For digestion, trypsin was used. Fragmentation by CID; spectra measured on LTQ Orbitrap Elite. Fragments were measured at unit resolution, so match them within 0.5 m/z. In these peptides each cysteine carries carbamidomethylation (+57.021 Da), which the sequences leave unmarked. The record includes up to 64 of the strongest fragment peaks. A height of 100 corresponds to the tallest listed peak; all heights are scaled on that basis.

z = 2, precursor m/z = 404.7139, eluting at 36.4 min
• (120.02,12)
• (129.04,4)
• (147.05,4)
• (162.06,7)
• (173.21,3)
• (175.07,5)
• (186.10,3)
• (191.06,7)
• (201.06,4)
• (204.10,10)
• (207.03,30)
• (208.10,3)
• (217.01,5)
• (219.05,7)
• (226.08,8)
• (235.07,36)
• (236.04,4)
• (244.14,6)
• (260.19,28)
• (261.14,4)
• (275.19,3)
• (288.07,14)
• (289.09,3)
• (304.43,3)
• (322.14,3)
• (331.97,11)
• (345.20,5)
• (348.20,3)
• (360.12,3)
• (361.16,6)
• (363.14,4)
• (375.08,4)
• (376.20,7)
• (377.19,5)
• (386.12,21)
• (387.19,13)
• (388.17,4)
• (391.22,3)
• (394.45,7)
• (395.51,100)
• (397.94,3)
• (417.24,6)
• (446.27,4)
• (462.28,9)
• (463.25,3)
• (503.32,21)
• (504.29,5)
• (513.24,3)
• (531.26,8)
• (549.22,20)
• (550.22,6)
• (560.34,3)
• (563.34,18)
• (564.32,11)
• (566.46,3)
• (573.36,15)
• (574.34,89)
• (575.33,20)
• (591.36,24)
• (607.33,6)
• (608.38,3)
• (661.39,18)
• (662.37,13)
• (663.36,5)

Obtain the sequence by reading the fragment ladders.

Neutral precursor mass: 807.413 Da, from m/z 404.7139 at charge 2+.

The y series is read from the C-terminus and starts from water plus a proton (19.018):
y1 147.05: +128.03 = K/Q
y2 260.19: +113.14 = L/I
y? 446.27: +186.08 = perhaps W, or A + D, or E + G, or S + V (order unknown)
y? 503.32: +57.05 = G
y? 574.34: +71.02 = A
y? 661.39: +87.05 = S
Last y ion to MH+: 147.03 = F

From a start of one proton (1.007), the b ions read from the N-terminal end:
b2 235.07: +234.06 = perhaps A + Y, or F + S, or H + P, or M(+15.99) + S (order unknown)
b? 363.14: +128.07 = perhaps K/Q, or A + G (order unknown)
b? 549.22: +186.08 = perhaps W, or A + D, or E + G, or S + V (order unknown)
b? 662.37: +113.15 = L/I
MH+ - H2O - last b ion: 128.04 = K/Q

So far the sequence reads FSAG{186.08}L(K/Q), with masses in place of the unread parts. L = Leu or Ile.

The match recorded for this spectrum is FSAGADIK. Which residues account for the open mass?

Gap 186.08 -> AD (186.064)
Calculated mass 807.413 Da; observed 807.413 Da.

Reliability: good
What each peak is: y1 = 147.05, a2 = 207.03, b2 = 235.07, y2 = 260.19, b3-H2O = 288.07, b4-H2O = 345.20, b4 = 363.14, precursor-H2O(2+) = 395.51, y4 = 446.27, y5 = 503.32, y5 13C = 504.29, b6-H2O = 531.26, b6 = 549.22, b6 13C = 550.22, y6 = 574.34, y6 13C = 575.33, y7 = 661.39, b7 = 662.37, b7 13C = 663.36